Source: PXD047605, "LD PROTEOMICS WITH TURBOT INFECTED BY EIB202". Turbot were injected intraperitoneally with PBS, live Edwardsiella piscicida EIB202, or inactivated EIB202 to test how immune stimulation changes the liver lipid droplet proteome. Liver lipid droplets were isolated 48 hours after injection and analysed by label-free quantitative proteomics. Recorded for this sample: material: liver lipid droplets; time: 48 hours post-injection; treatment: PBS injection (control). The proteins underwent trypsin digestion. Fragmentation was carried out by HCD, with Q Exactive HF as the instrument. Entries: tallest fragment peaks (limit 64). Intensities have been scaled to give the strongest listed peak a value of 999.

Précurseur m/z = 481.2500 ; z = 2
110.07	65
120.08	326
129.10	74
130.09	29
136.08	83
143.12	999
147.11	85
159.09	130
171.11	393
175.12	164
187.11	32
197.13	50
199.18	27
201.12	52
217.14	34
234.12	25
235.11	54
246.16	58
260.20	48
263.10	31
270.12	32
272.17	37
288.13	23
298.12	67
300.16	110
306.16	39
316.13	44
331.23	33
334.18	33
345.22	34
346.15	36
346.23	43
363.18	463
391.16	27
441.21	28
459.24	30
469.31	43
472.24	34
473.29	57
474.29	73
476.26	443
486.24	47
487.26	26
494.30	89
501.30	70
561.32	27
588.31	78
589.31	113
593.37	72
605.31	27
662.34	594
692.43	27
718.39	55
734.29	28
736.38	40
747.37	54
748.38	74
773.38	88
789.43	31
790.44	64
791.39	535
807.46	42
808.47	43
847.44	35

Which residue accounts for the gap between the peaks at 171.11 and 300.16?
Spacing 129.05 -> glutamate (E), residue mass 129.04.

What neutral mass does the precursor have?
960.485 Da. Working: subtract the proton mass 1.00728 from the m/z, then multiply by 2.

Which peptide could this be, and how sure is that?
GLEWIGMR - 0.99

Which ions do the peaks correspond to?
a2 at 143.12, y5 at 662.34, y6 at 791.39, y3 at 363.18, y4 at 476.26, b2 at 171.11, y1 at 175.12, imm. W at 159.09, b3 at 300.16, y6-H2O at 773.38, int EW-H2O at 298.12, b4 at 486.24, int EW at 316.13, y2 at 306.16, y3-NH3 at 346.15, prec-H2O^2 at 472.24, y4-NH3 at 459.24, int EW-CO at 288.13

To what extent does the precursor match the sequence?
Computed m/z 481.2498, giving +0.3 ppm error.

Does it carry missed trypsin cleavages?
Missed sites: 0.

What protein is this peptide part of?
Ig-like domain-containing protein (A0A8D3DY95), residues 59 to 66.

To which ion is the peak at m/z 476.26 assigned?
What appears at m/z 476.26 is y4, namely the last 4 residues (IGMR), charge 1+.